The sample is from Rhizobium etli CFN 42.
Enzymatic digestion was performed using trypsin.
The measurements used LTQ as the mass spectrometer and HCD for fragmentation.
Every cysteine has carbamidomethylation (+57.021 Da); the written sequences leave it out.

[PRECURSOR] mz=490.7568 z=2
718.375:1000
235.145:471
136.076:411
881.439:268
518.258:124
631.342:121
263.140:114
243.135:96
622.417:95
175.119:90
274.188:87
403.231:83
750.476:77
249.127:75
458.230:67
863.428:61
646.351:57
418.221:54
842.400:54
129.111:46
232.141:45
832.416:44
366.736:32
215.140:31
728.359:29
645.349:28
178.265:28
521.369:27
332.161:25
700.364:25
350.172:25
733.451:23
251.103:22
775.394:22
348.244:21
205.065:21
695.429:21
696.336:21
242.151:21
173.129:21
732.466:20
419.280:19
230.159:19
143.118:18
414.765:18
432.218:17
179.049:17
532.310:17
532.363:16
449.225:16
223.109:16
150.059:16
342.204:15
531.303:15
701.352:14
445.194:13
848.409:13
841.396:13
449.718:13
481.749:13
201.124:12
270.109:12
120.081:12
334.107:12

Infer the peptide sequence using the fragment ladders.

The neutral mass is 979.499 Da for the 2+ precursor at m/z 490.7568.

The y ladder begins at 19.018 (water plus a proton) and is read from the C-terminus:
y1 175.119: +156.101 = R
y2 274.188: +99.069 = V
y3 403.231: +129.043 = E
y4 518.258: +115.027 = D
y5 631.342: +113.084 = L/I
y6 718.375: +87.033 = S
y7 881.439: +163.064 = Y
From the last y ion to the intact peptide (MH+): 99.07 = V

The b-ion series, read from the N-terminus, with a start of 1.007 (one proton):
b2 263.140: +262.133 = possibly V + Y
b3 350.172: +87.032 = S

The match is VYSLDEVR (calculated mass 979.497 Da). These steps cannot tell L from I.

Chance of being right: 99%
Ion assignments: y1+ +R = 175.119, y2+ +V = 274.188, y3+ +E = 403.231, y4+ +D = 518.258, y5+ +L = 631.342, y6+ +S = 718.375, y7+ +Y = 881.439, b2+ +VY = 263.140, b3+ +S = 350.172, y6-H2O+ = 700.364, y6-NH3+ = 701.352, y7-H2O+ = 863.428, y7-H2O++ = 432.218, b3-H2O+ = 332.161, a2+ = 235.145, p-H2O++ = 481.749, SL-CO internal = 173.129, SL internal = 201.124, YS-CO internal = 223.109, YS internal = 251.103, SLDE internal = 445.194, immonium Y = 136.076